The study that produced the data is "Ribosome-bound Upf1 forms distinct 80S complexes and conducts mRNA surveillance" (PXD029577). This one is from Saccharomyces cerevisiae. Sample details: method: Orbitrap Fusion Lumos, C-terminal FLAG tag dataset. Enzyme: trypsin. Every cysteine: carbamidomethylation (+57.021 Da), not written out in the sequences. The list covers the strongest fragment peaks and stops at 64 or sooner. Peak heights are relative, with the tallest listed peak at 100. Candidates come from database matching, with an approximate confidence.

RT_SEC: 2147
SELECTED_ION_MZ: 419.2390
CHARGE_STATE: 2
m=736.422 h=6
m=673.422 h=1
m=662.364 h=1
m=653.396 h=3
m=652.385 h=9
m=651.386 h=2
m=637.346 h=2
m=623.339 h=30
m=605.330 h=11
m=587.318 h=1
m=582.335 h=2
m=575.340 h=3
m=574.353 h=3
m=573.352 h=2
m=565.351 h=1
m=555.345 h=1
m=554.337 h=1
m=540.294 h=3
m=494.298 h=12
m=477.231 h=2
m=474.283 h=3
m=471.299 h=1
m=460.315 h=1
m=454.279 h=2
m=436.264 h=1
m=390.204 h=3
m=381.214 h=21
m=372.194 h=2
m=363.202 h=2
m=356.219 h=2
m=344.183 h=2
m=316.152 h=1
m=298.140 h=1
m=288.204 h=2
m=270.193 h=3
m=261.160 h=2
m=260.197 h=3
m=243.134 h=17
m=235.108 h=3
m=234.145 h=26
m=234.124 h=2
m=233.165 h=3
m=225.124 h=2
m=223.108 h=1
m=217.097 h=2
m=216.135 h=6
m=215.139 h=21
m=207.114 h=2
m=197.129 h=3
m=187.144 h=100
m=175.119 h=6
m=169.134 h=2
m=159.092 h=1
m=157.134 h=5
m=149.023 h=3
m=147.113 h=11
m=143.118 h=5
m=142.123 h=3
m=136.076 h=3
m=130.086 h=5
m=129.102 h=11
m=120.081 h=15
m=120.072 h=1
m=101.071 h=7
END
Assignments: y1 147.113; y2 234.145; y3 381.214; y4 494.298; y5 623.339; y6 736.422; b2 215.139; b3 344.183; y1-H2O 129.102; y1-NH3 130.086; y2-H2O 216.135; y3-H2O 363.202; y5-H2O 605.330; b2-H2O 197.129; a2 187.144; internal FS-CO 207.114; internal FS-H2O 217.097; internal LE-H2O 225.124; internal LF-CO 233.165; internal FS 235.108; internal LE 243.134; internal LF 261.160; internal LEL 356.219; internal ELF-H2O 372.194; internal ELF 390.204; internal ELFS 477.231; F immonium 120.081
Plausible peptides:
* TLELFSK, probability 99%
PTMs: none | Calculated monoisotopic mass: 836.4644 Da | Mass error: -1.1 ppm | Explained intensity: 78% | Measured neutral mass: 836.463 Da | Order taken from the database: none